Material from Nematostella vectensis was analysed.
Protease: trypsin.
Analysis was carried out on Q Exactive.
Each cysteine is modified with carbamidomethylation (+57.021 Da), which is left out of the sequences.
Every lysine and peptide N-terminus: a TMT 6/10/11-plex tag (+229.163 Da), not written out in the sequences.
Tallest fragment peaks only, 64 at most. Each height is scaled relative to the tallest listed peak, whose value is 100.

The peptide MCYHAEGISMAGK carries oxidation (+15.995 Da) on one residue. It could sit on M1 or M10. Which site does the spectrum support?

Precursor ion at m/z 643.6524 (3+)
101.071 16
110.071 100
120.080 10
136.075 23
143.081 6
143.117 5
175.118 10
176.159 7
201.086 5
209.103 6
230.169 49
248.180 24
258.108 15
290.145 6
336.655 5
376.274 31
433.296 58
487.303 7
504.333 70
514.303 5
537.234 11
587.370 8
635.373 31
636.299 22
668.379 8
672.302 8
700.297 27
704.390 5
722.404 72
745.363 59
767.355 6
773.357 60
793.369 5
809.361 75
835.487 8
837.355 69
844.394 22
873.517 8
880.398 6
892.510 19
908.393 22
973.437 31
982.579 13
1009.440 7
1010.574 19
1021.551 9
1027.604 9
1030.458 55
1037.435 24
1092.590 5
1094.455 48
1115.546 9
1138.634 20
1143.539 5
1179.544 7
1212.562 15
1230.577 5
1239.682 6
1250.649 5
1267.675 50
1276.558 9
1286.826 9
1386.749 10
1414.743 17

The modification sits at M1, so the peptide is M[Oxidation]CYHAEGISMAGK. Agreement with y5 at 722.404, b4 at 837.355 and b7 at 1094.455 is found for M1 but not for M10.

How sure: 0.99
Annotated peaks: y1 at 376.27, y2 at 433.30, y3 at 504.33, y4 at 635.37, y5 at 722.40, y6 at 835.49, y7 at 892.51, y8 at 1021.55, y9 at 1092.59, b2 at 537.23, b3 at 700.30, b4 at 837.36, b5 at 908.39, b6 at 1037.44, b7 at 1094.46, y3-NH3 at 487.30, y5-H2O at 704.39, b3-CH4SO at 636.30, b4-CH4SO at 773.36, b5-CH4SO at 844.39, b6-CH4SO at 973.44, b7-CH4SO at 1030.46, b8-CH4SO at 1143.54, b9-CH4SO at 1230.58, b9-H2O at 1276.56, a3 at 672.30, a4 at 809.36, a5 at 880.40, a6 at 1009.44, internal AE at 201.09, internal HA at 209.10, internal AEG at 258.11, imm H at 110.07, imm Y at 136.08, intact tag at 230.17